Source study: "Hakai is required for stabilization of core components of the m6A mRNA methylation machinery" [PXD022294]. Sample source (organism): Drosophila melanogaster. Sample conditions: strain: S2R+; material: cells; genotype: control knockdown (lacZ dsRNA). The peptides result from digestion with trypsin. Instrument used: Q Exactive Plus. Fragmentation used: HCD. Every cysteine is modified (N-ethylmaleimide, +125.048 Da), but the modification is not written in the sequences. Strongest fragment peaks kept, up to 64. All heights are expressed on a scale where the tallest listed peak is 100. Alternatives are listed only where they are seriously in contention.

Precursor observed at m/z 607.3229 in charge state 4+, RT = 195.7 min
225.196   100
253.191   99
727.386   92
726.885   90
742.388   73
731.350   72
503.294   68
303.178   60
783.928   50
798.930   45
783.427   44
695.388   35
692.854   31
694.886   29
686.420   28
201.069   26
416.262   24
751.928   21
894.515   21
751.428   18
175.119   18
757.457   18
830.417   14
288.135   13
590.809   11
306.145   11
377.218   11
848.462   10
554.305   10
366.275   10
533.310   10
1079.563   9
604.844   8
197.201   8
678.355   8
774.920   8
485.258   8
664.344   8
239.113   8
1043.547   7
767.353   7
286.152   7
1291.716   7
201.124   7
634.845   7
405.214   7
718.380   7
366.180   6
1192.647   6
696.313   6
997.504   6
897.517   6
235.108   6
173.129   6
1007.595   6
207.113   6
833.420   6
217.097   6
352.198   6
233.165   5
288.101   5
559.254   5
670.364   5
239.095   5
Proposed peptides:
1. FSAVADKNPLHFGVIVCSLGAR (99%)
Modifications: only the fixed ones; Elemental formula: C110H172N30O30S; Calculated monoisotopic mass: 2425.2576 Da; Intensity explained: 38%; From protein: FACT complex subunit spt16 (dre4, Q8IRG6); Position in protein: 258-279; Measured neutral mass: 2425.262 Da; Stretches of unproven order: F1-S2, A5-N8, P9-L10, G20-A21
Fragment matches: y1 175.12 | y3 303.18 | y4 416.26 | y5 503.29 | y6 731.35 | y6^2+ 366.18 | y7 830.42 | b2 235.11 | b3 306.15 | b4 405.21 | b8 833.42 | b10 1043.55 | b11^2+ 590.81 | b12^2+ 664.34 | b13^2+ 692.85 | b14^2+ 742.39 | b15^2+ 798.93 | b16^2+ 848.46 | y3-NH3 286.15 | b2-H2O 217.10 | b3-H2O 288.14 | b18-NH3^2+ 997.50 | a2 207.11 | a4 377.22